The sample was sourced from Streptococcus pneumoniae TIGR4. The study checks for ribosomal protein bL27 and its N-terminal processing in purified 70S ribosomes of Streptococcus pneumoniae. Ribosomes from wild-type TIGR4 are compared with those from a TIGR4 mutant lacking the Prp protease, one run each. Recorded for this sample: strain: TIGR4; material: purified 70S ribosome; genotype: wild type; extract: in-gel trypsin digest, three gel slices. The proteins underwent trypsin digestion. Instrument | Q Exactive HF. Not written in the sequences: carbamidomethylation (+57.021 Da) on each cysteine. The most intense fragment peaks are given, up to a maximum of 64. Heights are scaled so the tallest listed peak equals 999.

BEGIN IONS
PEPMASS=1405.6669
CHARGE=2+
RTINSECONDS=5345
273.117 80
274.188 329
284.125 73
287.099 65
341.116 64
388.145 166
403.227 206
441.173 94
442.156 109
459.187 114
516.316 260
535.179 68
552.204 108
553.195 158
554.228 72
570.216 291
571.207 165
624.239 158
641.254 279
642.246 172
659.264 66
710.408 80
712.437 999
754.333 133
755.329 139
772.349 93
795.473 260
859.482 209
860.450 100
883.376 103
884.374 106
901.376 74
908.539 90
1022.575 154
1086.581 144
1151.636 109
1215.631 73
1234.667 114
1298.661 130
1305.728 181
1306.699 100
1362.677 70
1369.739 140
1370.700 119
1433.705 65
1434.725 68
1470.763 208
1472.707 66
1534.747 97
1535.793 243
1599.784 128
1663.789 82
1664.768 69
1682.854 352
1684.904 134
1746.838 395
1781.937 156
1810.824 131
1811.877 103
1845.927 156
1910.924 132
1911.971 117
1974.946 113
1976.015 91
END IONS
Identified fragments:
mz,ion
273.117,int(TGN)
274.188,y2
284.125,b3-18
287.099,int(GND)
388.145,int(TGND)
403.227,y3
516.316,y4
570.216,b6-18
571.207,b6-17
641.254,b7-18
642.246,b7-17
659.264,b7
712.437,y6
754.333,b8-18
755.329,b8-17
772.349,b8
795.473,y7-64
859.482,y7
883.376,b9-18
884.374,b9-17
901.376,b9
1086.581,y9
1151.636,y10-64
1215.631,y10
1362.677,y11
1433.705,y12
1470.763,y13-64
1534.747,y13
1663.789,y14
1845.927,y16-64
Proposed sequence: EATGNDALEVFETAM[Oxidation]ENIM[Oxidation]PVLEVR [almost certain]
Modifications: oxidation on M15 and oxidation on M19; Elemental formula: C119H192N30O44S2; Calculated mass: 2809.3150 Da; Intensity explained: 54%; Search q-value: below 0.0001; Protein's organism: Streptococcus pneumoniae